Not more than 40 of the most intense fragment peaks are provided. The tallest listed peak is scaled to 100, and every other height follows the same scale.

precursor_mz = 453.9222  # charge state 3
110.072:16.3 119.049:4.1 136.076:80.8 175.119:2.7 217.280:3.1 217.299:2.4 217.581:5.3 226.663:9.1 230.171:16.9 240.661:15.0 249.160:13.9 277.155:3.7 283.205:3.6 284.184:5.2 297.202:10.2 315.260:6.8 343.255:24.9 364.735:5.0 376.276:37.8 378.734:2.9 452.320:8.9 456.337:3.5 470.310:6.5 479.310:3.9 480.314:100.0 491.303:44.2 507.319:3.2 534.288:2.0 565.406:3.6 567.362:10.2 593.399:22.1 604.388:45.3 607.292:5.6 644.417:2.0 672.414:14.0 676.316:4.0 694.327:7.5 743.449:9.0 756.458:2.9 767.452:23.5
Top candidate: (+229.16)-DFDSVPPVVR (prob. 90%)
Formula: C59[13C]4H99N14[15N]O18
Calculated monoisotopic mass: 1358.7397 Da
Share of listed intensity explained: 10%
Bond coverage: 5 of 9
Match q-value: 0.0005
Source protein: Complement C3 (C3, P01026)
Protein positions: 1245-1254
Precursor neutral mass: 1358.745 Da
Fragment annotation: 175.119 is y1; 230.171 is tag ion; 284.184 is y5^2; 470.310 is y4; 567.362 is y5; 607.292 is b3; 676.316 is b4-H2O; 694.327 is b4

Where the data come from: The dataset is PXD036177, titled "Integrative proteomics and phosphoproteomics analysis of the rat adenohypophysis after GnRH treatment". Derived from Rattus norvegicus. Experimental condition: material: adenohypophysis; multiplexed conditions: negative control and GnRH (gonadorelin) treated. Digestion was done with trypsin. Acquired on Q Exactive HF with HCD.